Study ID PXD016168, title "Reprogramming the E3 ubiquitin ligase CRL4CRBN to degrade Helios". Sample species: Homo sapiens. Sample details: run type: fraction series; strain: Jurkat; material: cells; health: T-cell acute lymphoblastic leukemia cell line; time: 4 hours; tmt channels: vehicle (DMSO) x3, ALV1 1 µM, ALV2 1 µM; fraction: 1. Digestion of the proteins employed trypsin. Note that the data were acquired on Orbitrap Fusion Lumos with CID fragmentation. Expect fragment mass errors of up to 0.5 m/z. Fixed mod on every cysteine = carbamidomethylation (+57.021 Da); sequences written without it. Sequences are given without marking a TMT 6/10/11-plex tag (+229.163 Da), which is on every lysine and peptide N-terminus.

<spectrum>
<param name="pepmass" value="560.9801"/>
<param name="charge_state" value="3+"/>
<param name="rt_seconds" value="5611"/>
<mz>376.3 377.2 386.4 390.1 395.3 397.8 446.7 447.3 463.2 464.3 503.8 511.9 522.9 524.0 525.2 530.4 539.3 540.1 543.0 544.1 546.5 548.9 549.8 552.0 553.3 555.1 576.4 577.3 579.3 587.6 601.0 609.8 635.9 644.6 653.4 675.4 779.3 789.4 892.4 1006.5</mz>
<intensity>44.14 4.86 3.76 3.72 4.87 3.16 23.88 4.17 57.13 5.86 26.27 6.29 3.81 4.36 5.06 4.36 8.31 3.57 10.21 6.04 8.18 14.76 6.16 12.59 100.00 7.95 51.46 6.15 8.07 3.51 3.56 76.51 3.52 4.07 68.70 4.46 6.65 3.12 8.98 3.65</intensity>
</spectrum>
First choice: DTM[Oxidation]DAINVLSK (prob. 0.99)
Modified residues: oxidation on M3 | Precursor error: +0.9 ppm | Matched intensity: 79% | Backbone bonds with an ion: 6 of 10 | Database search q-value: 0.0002 | Source protein: Pseudouridylate synthase 7 homolog (PUS7, Q96PZ0) | Position in protein: 268-278 | Organism: Homo sapiens | Measured neutral mass: 1679.918 Da | Order not fixed by the main ion series: D1-A5
Labelled peaks: y1 = 376.3; y2 = 463.2; y3 = 576.4; y4 = 675.4; y5 = 789.4; y5++ = 395.3; b5 = 779.3; b5++ = 390.1; b6 = 892.4; b6++ = 446.7; b7 = 1006.5; b7++ = 503.8; b8++ = 553.3; b9++ = 609.8; b10++ = 653.4; y1 isotope = 377.2; y2 isotope = 464.3; y3 isotope = 577.3